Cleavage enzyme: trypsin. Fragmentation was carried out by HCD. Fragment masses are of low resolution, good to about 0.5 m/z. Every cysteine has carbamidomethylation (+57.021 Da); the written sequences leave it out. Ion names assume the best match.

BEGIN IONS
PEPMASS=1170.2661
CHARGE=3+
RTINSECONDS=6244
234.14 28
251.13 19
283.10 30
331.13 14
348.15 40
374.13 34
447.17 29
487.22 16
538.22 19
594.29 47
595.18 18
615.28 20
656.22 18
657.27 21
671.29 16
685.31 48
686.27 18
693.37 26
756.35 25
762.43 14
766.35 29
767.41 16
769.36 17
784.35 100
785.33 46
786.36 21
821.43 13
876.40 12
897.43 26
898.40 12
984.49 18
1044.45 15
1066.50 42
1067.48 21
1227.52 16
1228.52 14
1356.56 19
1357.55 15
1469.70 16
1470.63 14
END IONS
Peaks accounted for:
- y2 +SK, 234.14
- y3 +N, 348.15
- y4 +V, 447.17
- y5 +F, 594.29
- y6 +V, 693.37
- y7 +Q, 821.43
- y8 +Y, 984.49
- y10 +NE, 1227.52
- y11 +E, 1356.56
- y12 +L, 1469.70
- b2 +LH, 251.13
- b5 +TDA, 538.22
- b6 +F, 685.31
- b7 +V, 784.35
- b10 +PGQ, 1066.50
- y3-NH3, 331.13
- b7-H2O, 766.35
- a6, 657.27
- a7, 756.35
- y5 13C, 595.18
- b6 13C, 686.27
- b7-H2O 13C, 767.41
- b7 13C, 785.33
- b10 13C, 1067.48
- y10 13C, 1228.52
- y11 13C, 1357.55
- y12 13C, 1470.63
Match: LHTDAFVPGQPFELQFLVLENEYQVFVNSK
Conf.: 0.99
Lower-ranked matches: -
Intensity explained: 74%
Bonds covered: 15 of 29
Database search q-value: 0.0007
Observed mass: 3507.776 Da
Order taken from the database: L1-H2, T3-A5, P8-Q10, P11-V18, N21-E22, S29-K30